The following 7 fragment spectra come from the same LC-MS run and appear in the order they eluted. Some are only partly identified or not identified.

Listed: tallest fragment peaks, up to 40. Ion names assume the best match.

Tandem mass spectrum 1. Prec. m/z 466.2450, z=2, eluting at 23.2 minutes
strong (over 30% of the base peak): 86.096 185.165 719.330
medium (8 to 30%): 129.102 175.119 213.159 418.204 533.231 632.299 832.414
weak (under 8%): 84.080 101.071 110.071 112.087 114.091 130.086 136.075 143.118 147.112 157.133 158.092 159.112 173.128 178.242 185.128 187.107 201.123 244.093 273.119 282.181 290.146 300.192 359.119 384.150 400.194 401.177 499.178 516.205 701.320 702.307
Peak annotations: y_1 +R at 175.119 | y_2 +D at 290.146 | y_3 +Q at 418.204 | y_4 +D at 533.231 | y_5 +V at 632.299 | y_6 +S at 719.330 | y_7 +I at 832.414 | b_2 +VI at 213.159 | b_3 +S at 300.192 | y_1-NH3 at 158.092 | y_2-NH3 at 273.119 | y_3-H2O at 400.194 | y_3-NH3 at 401.177 | y_4-NH3 at 516.205 | y_6-H2O at 701.320 | y_6-NH3 at 702.307 | b_3-H2O at 282.181 | a_2 at 185.165 | internal SV-CO at 159.112 | internal IS-CO at 173.128 | internal SV at 187.107 | internal IS at 201.123 | internal DQ at 244.093 | internal DQD at 359.119 | immonium L/I at 86.096 | immonium Q at 101.071 | immonium R-NH3 at 112.087
Sequence: VISVDQDR (confidence 0.99)
Theoretical neutral mass: 930.4771 Da | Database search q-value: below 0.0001 | Stretches of unproven order: none

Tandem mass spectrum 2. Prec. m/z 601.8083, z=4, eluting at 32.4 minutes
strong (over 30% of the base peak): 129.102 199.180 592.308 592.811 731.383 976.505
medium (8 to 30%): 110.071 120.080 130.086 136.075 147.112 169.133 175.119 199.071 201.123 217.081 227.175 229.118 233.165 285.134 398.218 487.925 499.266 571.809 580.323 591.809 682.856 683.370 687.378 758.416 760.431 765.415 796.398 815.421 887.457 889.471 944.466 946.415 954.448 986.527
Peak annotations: y_1 +K at 147.112 | y_6 at 765.415 | y_11^2+ at 682.856 | y_12^2+ +P at 731.383 | y_12^3+ at 487.925 | b_2 +FH at 285.134 | b_3 +L at 398.218 | b_4 +T at 499.266 | y_1-H2O at 129.102 | y_1-NH3 at 130.086 | y_16-H2O^2+ at 944.466 | b_5-H2O at 580.323 | b_7-H2O at 796.398 | immonium H at 110.071 | immonium F at 120.080
Sequence: FHLTVESEPVENKEDFDIKK (confidence 0.90)
Theoretical neutral mass: 2403.1958 Da | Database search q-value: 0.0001 | Stretches of unproven order: F1-H2, V5-E8, V10-E14, D15-K19

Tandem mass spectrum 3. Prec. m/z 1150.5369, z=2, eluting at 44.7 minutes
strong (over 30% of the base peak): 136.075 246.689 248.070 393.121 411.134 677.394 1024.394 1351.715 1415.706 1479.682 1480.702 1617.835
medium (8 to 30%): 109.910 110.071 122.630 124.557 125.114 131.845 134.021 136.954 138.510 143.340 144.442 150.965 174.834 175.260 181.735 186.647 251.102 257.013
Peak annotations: y_14 at 1479.682 | b_2 +C(cam)S at 248.070 | b_3 +Y at 411.134 | y_14-CH4SO at 1415.706 | b_3-H2O at 393.121 | immonium Y at 136.075
Sequence: C(cam)SYITPVPGGVGPM(ox)TIC(cam)SLM(ox)K (confidence 0.60); else other (confidence 0.40)

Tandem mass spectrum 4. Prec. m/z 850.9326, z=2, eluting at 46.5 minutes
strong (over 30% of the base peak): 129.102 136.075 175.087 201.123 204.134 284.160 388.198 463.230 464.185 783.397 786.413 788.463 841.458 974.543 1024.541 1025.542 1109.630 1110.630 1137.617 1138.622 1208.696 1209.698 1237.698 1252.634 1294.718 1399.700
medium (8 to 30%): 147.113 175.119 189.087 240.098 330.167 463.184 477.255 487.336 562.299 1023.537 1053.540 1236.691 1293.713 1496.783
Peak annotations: y_1 +K at 147.113 | y_4 +AIR at 487.336 | y_7 +SVD at 788.463 | y_8 +W at 974.543 | y_10 +DY at 1252.634 | y_11 +F at 1399.700 | b_2 +ST at 189.087 | y_1-H2O at 129.102 | b_3-H2O at 284.160 | immonium Y at 136.075
Sequence: STIFDYWSVDAIRK (confidence 0.99)
Theoretical neutral mass: 1699.8570 Da | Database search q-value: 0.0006 | Stretches of unproven order: S1-T2, D5-Y6, S8-D10, A11-R13

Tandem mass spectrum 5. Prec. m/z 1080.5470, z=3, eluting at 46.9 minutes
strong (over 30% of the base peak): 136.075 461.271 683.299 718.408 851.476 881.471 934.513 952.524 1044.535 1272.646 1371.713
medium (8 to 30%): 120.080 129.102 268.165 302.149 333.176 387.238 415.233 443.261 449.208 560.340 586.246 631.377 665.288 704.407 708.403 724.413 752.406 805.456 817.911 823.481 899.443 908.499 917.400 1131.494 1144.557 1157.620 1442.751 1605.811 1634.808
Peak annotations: y_3 +GEK at 333.176 | y_4 +K at 461.271 | y_5 +V at 560.340 | y_6 +A at 631.377 | y_7 +S at 718.408 | y_8 +Y at 881.471 | y_9 +Y at 1044.535 | y_10 +I at 1157.620 | y_11 +D at 1272.646 | y_12 +V at 1371.713 | y_13 +A at 1442.751 | y_14 +Y at 1605.811 | y_22^2+ at 1144.557 | b_3 +FPG at 302.149 | b_4 +I at 415.233 | b_7 +ISH at 752.406 | b_8 +V at 851.476 | b_9 +T at 952.524 | b_17 at 1634.808 | b_17^2+ at 817.911 | b_18^2+ +Y at 899.443 | y_1-H2O at 129.102 | y_4-H2O at 443.261 | b_9-H2O at 934.513 | a_4 at 387.238 | a_7 at 724.413 | a_8 at 823.481 | internal PGI at 268.165 | immonium F at 120.080 | immonium Y at 136.075
Sequence: FPGIISHVTPPGGGTTDYAVDIYYSAVKGEK (confidence 0.99)
Theoretical neutral mass: 3238.6186 Da | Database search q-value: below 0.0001 | Stretches of unproven order: F1-G3, I5-H7, P10-D17, G29-K31

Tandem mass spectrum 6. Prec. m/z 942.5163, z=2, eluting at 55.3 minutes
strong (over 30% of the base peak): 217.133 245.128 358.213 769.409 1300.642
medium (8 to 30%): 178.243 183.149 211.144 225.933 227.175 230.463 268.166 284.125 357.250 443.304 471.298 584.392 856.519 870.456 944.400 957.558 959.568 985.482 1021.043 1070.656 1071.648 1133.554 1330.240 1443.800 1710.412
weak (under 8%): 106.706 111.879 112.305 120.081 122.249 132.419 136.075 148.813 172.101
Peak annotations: y_3 +PLK at 357.250 | y_7 at 769.409 | y_8 +T at 870.456 | y_9 +D at 985.482 | y_12 +PAF at 1300.642 | b_2 +LL at 227.175 | b_4 +PF at 471.298 | a_4 at 443.304 | internal PEG at 284.125 | internal LPF at 358.213 | immonium F at 120.081
Sequence: LLPFIPAFDTPEGEPLK (confidence 0.90)
Theoretical neutral mass: 1883.0081 Da | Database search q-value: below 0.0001 | Stretches of unproven order: P3-F4, P6-F8, P11-E14, P15-K17

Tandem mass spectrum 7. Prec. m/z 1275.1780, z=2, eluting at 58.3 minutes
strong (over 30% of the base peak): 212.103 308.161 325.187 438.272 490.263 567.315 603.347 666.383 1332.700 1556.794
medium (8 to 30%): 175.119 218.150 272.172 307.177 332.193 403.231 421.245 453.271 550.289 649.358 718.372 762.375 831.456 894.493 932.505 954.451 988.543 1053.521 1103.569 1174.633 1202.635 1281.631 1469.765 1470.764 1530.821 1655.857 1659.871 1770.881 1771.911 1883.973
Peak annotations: y_2 +AK at 218.150 | y_3 +N at 332.193 | y_4 +A at 403.231 | y_5 +S at 490.263 | y_6 +L at 603.347 | y_7 +D at 718.372 | y_8 +L at 831.456 | y_9 +T at 932.505 | y_11 +LE at 1174.633 | y_13 +SA at 1332.700 | y_14 +H at 1469.765 | y_15 +S at 1556.794 | y_16 +V at 1655.857 | y_17 +D at 1770.881 | y_18 +I at 1883.973 | b_2 +NP at 212.103 | b_3 +L at 325.187 | b_4 +L at 438.272 | b_5 +E at 567.315 | b_6 +V at 666.383 | b_8 +ID at 894.493 | b_3-H2O at 307.177 | b_3-NH3 at 308.161 | b_4-NH3 at 421.245 | b_5-NH3 at 550.289 | b_6-NH3 at 649.358 | internal PLLE at 453.271 | y_14 13C at 1470.764
Sequence: NPLLEVIDVSHSALETLDLSANAK (confidence 0.99)
Theoretical neutral mass: 2548.3384 Da | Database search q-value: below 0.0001 | Stretches of unproven order: N1-P2, S12-A13, L14-E15, A23-K24

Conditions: The sample under study is from Prevotella intermedia ATCC 25611 = DSM 20706. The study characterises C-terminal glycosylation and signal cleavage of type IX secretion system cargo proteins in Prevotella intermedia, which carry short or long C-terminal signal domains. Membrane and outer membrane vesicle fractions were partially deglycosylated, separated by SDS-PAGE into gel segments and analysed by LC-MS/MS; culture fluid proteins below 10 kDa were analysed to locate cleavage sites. Recorded for this sample: strain: ATCC 25611; medium: brain-heart infusion and tryptic soy broth with hemin, vitamin K and cysteine; time: 24 h growth. Peptides were produced with trypsin as the protease. Acquisition was done on Orbitrap Fusion Lumos.